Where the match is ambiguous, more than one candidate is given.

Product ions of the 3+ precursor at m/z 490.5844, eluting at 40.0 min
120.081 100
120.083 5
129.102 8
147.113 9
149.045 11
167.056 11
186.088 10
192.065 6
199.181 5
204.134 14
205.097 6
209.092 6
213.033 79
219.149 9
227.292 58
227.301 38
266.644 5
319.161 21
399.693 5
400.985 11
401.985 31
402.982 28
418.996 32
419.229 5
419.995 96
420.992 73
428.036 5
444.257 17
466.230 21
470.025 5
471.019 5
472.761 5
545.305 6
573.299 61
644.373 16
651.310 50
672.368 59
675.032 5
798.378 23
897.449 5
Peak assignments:
- y1, 147.11
- y2, 204.13
- y3, 319.16
- y4, 466.23
- y6, 651.31
- y7, 798.38
- y7++, 399.69
- y8, 897.45
- b4, 444.26
- b5, 573.30
- b6, 672.37
- y1-H2O, 129.10
- a5, 545.31
- a6, 644.37
- immonium F, 120.08
Peptide: SRSIEVFGQFN[Deamidated]GK
ID confidence: almost certain
Monoisotopic mass: 1468.7310 Da; Precursor error: +0.2 ppm; Cleavages seen: 8 of 12; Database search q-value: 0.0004; Organism: Homo sapiens; Precursor neutral mass: 1468.731 Da

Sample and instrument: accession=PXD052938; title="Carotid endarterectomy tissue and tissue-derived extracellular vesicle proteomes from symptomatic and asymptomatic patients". Organism: Homo sapiens. Carotid endarterectomy specimens from symptomatic and asymptomatic patients were dissected into the maximally diseased plaque zone and adjacent marginal zones. Extracellular vesicles were isolated from each region and profiled by label-free proteomics alongside a subset of intact tissues. The aim is to see how the plaque vesicle proteome differs by symptom status and tissue region. Digested with trypsin. Instrument: Orbitrap Exploris 480, HCD.